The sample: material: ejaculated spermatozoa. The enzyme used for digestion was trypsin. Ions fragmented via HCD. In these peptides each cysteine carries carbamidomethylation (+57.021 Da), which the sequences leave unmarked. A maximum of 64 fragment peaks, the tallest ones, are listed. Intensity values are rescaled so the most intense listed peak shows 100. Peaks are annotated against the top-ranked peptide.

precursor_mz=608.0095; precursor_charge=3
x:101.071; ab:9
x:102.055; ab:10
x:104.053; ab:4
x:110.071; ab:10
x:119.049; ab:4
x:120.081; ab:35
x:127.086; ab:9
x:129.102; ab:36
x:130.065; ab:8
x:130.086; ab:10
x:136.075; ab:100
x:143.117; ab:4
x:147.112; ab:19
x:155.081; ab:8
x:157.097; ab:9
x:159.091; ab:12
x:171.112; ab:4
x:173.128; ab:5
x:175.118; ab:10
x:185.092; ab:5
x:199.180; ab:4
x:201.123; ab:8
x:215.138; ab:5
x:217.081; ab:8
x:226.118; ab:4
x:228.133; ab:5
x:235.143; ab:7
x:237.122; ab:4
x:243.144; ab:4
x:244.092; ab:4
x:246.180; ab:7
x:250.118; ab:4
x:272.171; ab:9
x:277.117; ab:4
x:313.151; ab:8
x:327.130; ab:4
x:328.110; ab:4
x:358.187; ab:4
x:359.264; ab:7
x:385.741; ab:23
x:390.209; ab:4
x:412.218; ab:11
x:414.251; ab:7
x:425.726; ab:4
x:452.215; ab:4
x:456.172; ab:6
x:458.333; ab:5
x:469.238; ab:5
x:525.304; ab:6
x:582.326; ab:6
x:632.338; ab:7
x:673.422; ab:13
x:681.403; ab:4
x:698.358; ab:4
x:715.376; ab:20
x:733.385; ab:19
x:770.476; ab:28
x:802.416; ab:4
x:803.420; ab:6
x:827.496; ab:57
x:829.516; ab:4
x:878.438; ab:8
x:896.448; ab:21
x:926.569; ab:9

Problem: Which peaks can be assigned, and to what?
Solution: 101.071 is Imm-Q; 102.055 is Imm-E; 120.081 is Imm-F; 127.086 is int(GP-CO); 129.102 is y1-H2O; 130.086 is y1-NH3; 136.075 is Imm-Y; 147.112 is y1; 155.081 is int(GP); 157.097 is int(VG); 185.092 is int(PS); 215.138 is int(LT); 226.118 is b2-NH3; 228.133 is int(QV); 243.144 is b2; 246.180 is y2; 277.117 is int(FE); 313.151 is int(PSQ); 358.187 is b6-H2O^2; 359.264 is y3; 385.741 is y7^2; 390.209 is b3; 412.218 is int(PSQV); 414.251 is y8^2; 458.333 is y4; 525.304 is int(PSQVI); 632.338 is b5; 673.422 is y6; 715.376 is b6-H2O; 733.385 is b6; 770.476 is y7; 827.496 is y8; 878.438 is b7-H2O; 896.448 is b7; 926.569 is y9

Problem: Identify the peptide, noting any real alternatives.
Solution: {"NKFELTYVGPSQVIVK": 0.99}

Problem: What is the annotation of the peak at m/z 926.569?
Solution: The peak at m/z 926.569 comes from y9, that is, the last 9 residues (VGPSQVIVK), charge 1+.